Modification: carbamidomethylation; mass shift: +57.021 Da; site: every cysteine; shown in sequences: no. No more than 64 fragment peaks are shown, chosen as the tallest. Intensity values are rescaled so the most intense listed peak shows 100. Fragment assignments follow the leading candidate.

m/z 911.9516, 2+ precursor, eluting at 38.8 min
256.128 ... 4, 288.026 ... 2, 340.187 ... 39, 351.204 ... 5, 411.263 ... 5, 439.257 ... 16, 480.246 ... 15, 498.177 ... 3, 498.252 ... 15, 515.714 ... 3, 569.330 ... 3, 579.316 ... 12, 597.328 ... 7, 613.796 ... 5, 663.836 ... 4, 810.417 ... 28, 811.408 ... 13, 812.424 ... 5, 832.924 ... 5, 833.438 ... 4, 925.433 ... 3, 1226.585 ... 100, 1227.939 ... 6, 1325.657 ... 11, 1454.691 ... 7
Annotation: 810.417: y6, 925.433: y7 +D, 1226.585: y10 +PGF, 613.796: y10 2+, 1325.657: y11 +V, 1454.691: y12 +E, 832.924: y14 2+ +PL, 256.128: b3 +SAP, 498.252: b5 +LE, 597.328: b6 +V, 351.204: b4-H2O, 480.246: b5-H2O, 579.316: b6-H2O, 569.330: a6, 340.187: int PLE, 439.257: int PLEV
Top hit: SAPLEVPGFDPFEYVR 90%
Mods: none
Formula: C86H123N19O25
Theoretical neutral mass: 1821.8938 Da
Precursor mass error: -2.8 ppm
Bond coverage: 7 of 15
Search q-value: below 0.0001
Organism: Myxococcus xanthus

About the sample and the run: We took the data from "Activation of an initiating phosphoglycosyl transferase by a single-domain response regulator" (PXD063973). The specimen is from Myxococcus xanthus DK 1622. The sample: strain: DK1622 background; material: cells. Protease used: trypsin. The spectra come from Orbitrap Exploris 480, and fragmentation was by HCD.